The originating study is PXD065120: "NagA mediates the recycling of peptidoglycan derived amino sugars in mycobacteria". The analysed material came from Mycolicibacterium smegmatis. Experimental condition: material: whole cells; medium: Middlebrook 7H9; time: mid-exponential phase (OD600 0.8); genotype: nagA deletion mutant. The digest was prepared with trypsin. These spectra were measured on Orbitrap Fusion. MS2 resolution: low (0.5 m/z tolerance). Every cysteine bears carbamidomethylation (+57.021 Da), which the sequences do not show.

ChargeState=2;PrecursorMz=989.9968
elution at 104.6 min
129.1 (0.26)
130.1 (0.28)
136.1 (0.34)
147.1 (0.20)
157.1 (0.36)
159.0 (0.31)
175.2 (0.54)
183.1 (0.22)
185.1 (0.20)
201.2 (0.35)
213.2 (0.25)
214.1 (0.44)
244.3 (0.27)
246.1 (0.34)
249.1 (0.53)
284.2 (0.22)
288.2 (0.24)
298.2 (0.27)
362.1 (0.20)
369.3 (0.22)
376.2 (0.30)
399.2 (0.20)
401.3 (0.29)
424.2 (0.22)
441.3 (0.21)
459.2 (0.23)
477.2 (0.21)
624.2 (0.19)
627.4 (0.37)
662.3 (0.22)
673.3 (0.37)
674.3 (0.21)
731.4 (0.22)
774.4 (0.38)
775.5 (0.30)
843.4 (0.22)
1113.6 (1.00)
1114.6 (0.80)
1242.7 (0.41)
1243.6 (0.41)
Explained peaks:
- y_1-H2O, 157.1
- y_1, 175.2
- b_2, 249.1
- y_2, 288.2
- b_3, 362.1
- y_3, 401.3
- b_4-H2O, 459.2
- b_4, 477.2
- b_5, 624.2
- y_5, 627.4
- y_6, 774.4
- y_9, 1113.6
- y_9 13C, 1114.6
- y_10, 1242.7
Best candidate: TM[Oxidation]IDM[Oxidation]IEPIEFPELLR (prob. 99%)
Mods: oxidation on M2 and oxidation on M5 | Mass error: -0.0 ppm | Intensity explained: 45% | Measured neutral mass: 1977.979 Da